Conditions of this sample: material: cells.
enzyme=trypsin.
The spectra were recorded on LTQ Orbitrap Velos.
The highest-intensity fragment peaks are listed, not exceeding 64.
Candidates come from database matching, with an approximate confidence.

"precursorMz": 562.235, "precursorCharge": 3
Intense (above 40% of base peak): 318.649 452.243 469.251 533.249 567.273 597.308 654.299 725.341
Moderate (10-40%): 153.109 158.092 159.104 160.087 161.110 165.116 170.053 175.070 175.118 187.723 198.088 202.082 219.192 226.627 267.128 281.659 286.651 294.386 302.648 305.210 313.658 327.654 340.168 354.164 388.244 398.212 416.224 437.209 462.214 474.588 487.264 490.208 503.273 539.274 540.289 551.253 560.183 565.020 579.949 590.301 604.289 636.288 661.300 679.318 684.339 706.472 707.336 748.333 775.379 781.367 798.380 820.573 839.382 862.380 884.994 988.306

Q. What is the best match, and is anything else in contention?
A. [iTRAQ8plex]-M[Oxidation]DSANSGAAS[Phospho]AM[Oxidation]R, fairly high

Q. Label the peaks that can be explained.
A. 158.09 = y1-NH3 | 175.12 = y1 | 202.08 = internal NS | 267.13 = y5-H3PO4²⁺ | 302.65 = y6-H3PO4²⁺ | 305.21 = cleaved tag | 452.24 = b1 | 462.21 = y4-H3PO4 | 503.27 = b2-CH4SO | 533.25 = y5-H3PO4 | 539.27 = a2 | 560.18 = y4 | 567.27 = b2 | 590.30 = b3-CH4SO | 604.29 = y6-H3PO4 | 636.29 = b3-H2O | 654.30 = b3 | 661.30 = y7-H3PO4 | 707.34 = b4-H2O | 725.34 = b4 | 748.33 = y8-H3PO4 | 775.38 = b5-CH4SO | 839.38 = b5 | 862.38 = y9-H3PO4

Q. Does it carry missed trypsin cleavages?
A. None.

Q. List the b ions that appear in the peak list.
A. b1, b2, b3, b4 and b5.